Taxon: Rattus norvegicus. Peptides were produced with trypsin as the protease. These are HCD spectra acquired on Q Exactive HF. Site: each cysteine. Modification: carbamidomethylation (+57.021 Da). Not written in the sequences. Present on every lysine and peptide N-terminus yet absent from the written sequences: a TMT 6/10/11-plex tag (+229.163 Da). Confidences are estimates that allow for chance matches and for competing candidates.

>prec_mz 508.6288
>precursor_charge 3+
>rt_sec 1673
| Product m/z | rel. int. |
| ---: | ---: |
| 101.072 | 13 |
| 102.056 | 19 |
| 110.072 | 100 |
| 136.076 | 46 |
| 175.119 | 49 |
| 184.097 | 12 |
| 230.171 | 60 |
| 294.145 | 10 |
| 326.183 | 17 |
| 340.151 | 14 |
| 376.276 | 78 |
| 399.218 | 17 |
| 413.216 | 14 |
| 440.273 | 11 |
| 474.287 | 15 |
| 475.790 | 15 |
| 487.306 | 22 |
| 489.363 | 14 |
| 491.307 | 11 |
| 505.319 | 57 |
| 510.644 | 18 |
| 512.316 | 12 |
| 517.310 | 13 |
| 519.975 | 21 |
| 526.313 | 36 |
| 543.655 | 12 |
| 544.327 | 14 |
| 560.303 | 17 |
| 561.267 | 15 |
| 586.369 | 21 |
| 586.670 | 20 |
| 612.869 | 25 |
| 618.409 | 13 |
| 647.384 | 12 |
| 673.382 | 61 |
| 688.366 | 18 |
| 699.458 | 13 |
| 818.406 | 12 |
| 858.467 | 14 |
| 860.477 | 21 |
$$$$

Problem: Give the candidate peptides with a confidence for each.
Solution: QVCAHIVQAIR (0.99)

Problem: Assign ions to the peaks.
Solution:
175.119	y1
586.369	y5
699.458	y6
688.366	b4
413.216	b5++
440.273	b2-NH3
101.072	imm. Q
110.072	imm. H
230.171	whole tag

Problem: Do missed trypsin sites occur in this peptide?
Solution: None.

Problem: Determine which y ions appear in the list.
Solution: y1, y5 and y6.